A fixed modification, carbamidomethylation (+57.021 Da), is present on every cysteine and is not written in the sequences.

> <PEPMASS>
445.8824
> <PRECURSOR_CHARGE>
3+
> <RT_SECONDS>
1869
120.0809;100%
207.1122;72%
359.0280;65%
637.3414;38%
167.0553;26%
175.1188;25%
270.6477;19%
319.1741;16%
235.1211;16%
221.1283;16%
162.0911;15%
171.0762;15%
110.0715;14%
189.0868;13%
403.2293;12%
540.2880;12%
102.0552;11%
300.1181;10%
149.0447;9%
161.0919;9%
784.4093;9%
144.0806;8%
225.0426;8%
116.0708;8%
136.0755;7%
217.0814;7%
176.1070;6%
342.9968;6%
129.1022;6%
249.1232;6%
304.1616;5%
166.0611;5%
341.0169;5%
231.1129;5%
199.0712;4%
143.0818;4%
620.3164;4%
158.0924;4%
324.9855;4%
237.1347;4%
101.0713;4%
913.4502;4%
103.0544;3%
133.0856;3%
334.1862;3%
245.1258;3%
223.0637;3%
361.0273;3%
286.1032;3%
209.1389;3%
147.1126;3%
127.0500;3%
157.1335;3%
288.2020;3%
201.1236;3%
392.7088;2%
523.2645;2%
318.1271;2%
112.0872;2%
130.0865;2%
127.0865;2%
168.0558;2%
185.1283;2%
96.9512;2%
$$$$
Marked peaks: 175.1188 (y1), 304.1616 (y2), 403.2293 (y3), 540.2880 (y4), 270.6477 (y4++), 637.3414 (y5), 319.1741 (y5++), 784.4093 (y6), 392.7088 (y6++), 913.4502 (y7), 158.0924 (y1-NH3), 523.2645 (y4-NH3), 620.3164 (y5-NH3), 207.1122 (a2), 161.0919 (internal-TS-CO), 171.0762 (internal-TS-H2O), 189.0868 (internal-TS), 199.0712 (internal-SE-H2O), 209.1389 (internal-HV-CO), 217.0814 (internal-SE), 221.1283 (internal-FT-CO), 231.1129 (internal-FT-H2O), 235.1211 (internal-PH), 237.1347 (internal-HV), 245.1258 (internal-FP), 249.1232 (internal-FT), 300.1181 (internal-TSE-H2O), 318.1271 (internal-TSE), 334.1862 (internal-PHV), 102.0552 (immonium E), 110.0715 (immonium H), 112.0872 (immonium R-NH3), 120.0809 (immonium F)
Best hit: SFTSEFPHVER (prob. 95%)
Mods: none
Share of listed intensity explained: 68%
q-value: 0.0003
Observed mass: 1334.625 Da
Order taken from the database: S1-S4

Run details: The proteins underwent trypsin digestion. Fragment ions were generated by HCD.